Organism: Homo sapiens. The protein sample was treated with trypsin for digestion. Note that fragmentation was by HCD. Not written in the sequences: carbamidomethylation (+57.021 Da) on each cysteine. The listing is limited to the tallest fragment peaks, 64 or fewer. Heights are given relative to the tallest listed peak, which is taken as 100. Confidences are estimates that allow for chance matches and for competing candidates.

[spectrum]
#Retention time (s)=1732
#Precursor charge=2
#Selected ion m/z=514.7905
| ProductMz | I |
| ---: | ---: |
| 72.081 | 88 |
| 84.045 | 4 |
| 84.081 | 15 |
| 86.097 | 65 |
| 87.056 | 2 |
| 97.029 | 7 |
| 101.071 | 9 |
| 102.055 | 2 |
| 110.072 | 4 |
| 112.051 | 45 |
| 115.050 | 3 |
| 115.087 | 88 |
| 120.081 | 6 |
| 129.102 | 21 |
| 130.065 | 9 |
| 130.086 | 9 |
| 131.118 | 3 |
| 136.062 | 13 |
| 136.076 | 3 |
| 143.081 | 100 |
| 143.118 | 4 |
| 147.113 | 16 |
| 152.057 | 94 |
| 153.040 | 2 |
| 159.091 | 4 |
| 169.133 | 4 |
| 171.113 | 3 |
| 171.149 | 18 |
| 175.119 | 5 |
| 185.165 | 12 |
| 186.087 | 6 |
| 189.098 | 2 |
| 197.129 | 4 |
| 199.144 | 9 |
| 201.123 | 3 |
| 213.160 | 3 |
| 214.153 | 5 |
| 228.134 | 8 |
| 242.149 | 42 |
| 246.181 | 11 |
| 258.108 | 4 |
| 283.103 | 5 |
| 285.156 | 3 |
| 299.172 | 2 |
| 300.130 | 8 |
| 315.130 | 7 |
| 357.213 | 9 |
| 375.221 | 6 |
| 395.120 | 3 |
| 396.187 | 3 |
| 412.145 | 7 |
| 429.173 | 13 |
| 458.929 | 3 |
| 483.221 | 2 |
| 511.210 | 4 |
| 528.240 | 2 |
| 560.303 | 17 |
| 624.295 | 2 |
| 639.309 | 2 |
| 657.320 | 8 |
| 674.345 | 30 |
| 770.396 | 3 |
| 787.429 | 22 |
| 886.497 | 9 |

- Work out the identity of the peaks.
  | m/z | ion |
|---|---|
| 143.081 | b_1 |
| 115.087 | a_1 |
| 72.081 | imm(V) |
| 86.097 | imm(L/I) |
| 242.149 | b_2 |
| 674.345 | y_6 |
| 787.429 | y_7 |
| 129.102 | y_1-H2O |
| 560.303 | y_5 |
| 147.113 | y_1 |
| 84.081 | imm(K-NH3) |
| 429.173 | internal-NGQE |
| 185.165 | internal-VI-CO |
| 246.181 | y_2 |
| 101.071 | imm(Q) |
| 130.086 | y_1-NH3 |
| 357.213 | y_3-H2O |
| 886.497 | y_8 |
| 657.320 | y_6-NH3 |
| 300.130 | internal-NGQ |
| 228.134 | internal-IN |
| 315.130 | internal-GQE |
| 186.087 | internal-GQ |
| 375.221 | y_3 |
| 214.153 | a_2 |
| 84.045 | imm(E-H2O) |
| 258.108 | internal-QE |
| 213.160 | internal-VI |
| 770.396 | y_7-NH3 |
| 285.156 | internal-ING |
| 102.055 | imm(E) |
| 87.056 | imm(N) |

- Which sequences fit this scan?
  #1 (carb)-VVINGQEVK, probability 99%